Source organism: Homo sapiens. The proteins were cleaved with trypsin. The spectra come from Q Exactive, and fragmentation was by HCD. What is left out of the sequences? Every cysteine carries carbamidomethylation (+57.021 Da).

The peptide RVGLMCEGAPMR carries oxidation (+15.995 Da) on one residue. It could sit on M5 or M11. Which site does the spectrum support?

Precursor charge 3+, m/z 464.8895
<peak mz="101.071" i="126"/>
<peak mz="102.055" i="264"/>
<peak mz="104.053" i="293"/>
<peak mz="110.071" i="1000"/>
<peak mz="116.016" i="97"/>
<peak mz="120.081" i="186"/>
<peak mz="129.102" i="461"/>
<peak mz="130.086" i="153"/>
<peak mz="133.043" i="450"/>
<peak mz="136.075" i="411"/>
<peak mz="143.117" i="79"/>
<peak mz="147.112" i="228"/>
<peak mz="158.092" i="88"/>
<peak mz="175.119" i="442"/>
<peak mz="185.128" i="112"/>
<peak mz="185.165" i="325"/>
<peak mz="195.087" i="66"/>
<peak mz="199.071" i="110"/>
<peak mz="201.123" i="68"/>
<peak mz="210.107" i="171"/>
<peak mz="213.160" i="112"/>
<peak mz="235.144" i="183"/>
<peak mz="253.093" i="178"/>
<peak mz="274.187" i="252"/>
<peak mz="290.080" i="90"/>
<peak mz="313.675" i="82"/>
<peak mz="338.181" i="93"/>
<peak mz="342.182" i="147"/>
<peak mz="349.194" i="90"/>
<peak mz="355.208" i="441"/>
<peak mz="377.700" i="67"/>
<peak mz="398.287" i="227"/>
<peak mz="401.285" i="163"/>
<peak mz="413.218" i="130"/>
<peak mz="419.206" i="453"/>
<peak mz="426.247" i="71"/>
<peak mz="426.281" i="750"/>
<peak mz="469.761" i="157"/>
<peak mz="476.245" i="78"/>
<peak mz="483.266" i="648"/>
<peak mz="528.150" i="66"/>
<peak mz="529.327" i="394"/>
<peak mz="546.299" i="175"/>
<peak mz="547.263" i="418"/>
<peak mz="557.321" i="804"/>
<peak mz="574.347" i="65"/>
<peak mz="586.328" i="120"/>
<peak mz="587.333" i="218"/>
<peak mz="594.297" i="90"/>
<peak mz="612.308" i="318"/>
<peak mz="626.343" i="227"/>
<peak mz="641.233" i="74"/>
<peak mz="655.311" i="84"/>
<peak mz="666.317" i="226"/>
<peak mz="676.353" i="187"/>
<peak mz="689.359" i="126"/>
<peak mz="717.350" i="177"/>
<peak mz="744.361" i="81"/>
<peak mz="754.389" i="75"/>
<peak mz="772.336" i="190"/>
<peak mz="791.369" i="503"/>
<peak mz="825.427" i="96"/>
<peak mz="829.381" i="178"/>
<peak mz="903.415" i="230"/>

The modification lies on M11, hence RVGLMCEGAPM(ox)R. The assignment to M11 agrees with y3 at 419.206, y5 at 547.263 and b5 at 557.321, while the assignment to M5 does not.

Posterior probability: 99%
Peak annotations: 175.12 [y1], 419.21 [y3], 210.11 [y3++], 547.26 [y5], 426.28 [b4], 557.32 [b5], 717.35 [b6], 903.42 [b8], 158.09 [y1-NH3], 355.21 [y3-CH4SO], 426.25 [y4-CH4SO], 483.27 [y5-CH4SO], 612.31 [y6-CH4SO], 772.34 [y7-CH4SO], 120.08 [b2-NH3++], 398.29 [a4], 529.33 [a5], 689.36 [a6], 102.06 [E immonium], 104.05 [M immonium], 133.04 [C(cam) immonium]